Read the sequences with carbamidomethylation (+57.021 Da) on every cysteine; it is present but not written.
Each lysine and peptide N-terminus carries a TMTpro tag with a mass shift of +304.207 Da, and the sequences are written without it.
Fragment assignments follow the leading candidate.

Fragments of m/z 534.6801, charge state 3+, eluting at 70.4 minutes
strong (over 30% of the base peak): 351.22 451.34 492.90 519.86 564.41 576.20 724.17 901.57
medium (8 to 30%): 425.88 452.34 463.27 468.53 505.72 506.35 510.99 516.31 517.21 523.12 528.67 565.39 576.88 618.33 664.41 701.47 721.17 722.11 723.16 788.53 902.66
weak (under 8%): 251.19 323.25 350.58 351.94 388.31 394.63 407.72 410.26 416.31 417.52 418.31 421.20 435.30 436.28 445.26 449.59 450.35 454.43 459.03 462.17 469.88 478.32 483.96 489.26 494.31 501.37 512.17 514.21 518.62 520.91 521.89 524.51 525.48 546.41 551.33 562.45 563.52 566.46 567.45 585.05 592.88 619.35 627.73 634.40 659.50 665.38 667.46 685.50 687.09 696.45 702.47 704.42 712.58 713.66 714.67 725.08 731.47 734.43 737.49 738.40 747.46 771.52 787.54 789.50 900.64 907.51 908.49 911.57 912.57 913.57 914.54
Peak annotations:
451.34,y1 +K
564.41,y2 +L
701.47,y3 +H
351.22,y3++
492.90,y6++ +LGL
418.31,b1 +L
489.26,b2 +A
618.33,b3 +E
731.47,b4 +L
788.53,b5 +G
901.57,b6 +L
519.86,b7++ +H
576.20,b8++ +L
510.99,b7-H2O++
528.67,p-H2O+++
452.34,y1 isotope
565.39,y2 isotope
619.35,b3 isotope
702.47,y3 isotope
789.50,b5 isotope
902.66,b6 isotope
Top hit: LAELGLHLK
Certainty: high
Runners-up: none
PTMs: only the fixed ones
Theoretical neutral mass: 1601.0162 Da
Precursor error: +1.4 ppm
Explained intensity: 53%
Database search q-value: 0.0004
Source protein: Calcium-binding and coiled-coil domain-containing protein 1 (CALCOCO1, Q9P1Z2)
Protein's organism: Homo sapiens

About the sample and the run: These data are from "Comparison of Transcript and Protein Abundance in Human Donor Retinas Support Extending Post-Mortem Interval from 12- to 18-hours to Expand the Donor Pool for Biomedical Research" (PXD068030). Origin (species): Homo sapiens. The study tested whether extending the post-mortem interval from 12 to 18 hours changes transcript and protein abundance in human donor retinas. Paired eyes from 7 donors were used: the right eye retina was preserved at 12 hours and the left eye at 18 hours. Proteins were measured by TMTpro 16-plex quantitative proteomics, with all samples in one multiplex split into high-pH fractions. For digestion, trypsin was used. The peptide ions were fragmented by CID; the mass spectrometer was Orbitrap Eclipse. Fragment m/z values are accurate only to about 0.5.